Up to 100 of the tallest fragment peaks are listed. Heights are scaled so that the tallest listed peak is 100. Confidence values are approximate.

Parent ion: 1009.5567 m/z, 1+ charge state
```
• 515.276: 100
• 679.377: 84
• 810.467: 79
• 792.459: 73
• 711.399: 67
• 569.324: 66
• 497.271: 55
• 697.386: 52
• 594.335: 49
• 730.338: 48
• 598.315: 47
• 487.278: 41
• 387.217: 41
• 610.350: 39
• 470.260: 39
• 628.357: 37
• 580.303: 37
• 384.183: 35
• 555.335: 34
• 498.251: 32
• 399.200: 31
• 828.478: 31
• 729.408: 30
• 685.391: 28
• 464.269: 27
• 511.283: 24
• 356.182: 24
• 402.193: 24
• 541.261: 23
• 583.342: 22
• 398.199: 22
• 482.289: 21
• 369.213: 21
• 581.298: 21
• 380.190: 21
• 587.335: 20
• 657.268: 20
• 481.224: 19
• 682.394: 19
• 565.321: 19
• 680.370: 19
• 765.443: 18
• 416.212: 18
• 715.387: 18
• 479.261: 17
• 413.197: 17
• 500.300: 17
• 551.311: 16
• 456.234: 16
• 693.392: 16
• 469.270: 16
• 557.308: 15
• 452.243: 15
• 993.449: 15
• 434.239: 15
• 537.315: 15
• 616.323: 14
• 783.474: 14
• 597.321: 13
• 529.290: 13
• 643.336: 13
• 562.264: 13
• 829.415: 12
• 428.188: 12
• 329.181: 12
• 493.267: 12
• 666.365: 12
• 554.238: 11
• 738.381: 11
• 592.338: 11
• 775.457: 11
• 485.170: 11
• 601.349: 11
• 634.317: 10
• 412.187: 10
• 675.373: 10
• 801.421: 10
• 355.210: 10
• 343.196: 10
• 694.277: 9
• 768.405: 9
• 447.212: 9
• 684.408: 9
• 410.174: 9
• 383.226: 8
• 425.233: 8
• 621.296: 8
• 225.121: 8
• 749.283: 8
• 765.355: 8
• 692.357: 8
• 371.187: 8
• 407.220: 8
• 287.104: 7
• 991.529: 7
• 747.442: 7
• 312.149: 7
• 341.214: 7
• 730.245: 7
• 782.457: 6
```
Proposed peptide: LQSSVITVY, probability 0.99
Modified residues: none
Molecular formula: C46H76N10O15
Mass error: +0.3 ppm
Cleavages seen: 7 of 8
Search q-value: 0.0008
Species: Homo sapiens
Precursor neutral mass: 1008.549 Da
Order not fixed by the main ion series: L1-Q2
Peak assignments: [(594.34, "y5"), (768.41, "y7"), (329.18, "b3"), (416.21, "b4"), (515.28, "b5"), (628.36, "b6"), (729.41, "b7"), (828.48, "b8"), (398.20, "b4-H2O"), (497.27, "b5-H2O"), (498.25, "b5-NH3"), (610.35, "b6-H2O"), (711.40, "b7-H2O"), (810.47, "b8-H2O"), (487.28, "a5"), (991.53, "parent-H2O"), (387.22, "int(SSVI)"), (402.19, "int(QSSV)")]

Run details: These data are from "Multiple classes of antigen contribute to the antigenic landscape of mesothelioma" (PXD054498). Sample species: Homo sapiens. Experimental condition: material: pleural effusion cells; clinical group: epithelioid malignant pleural mesothelioma; extract: HLA class I peptides (W6/32 immunoprecipitation). Enzyme field: none; sample not digested. Tandem mass spectra were obtained on Bruker Daltonics timsTOF series.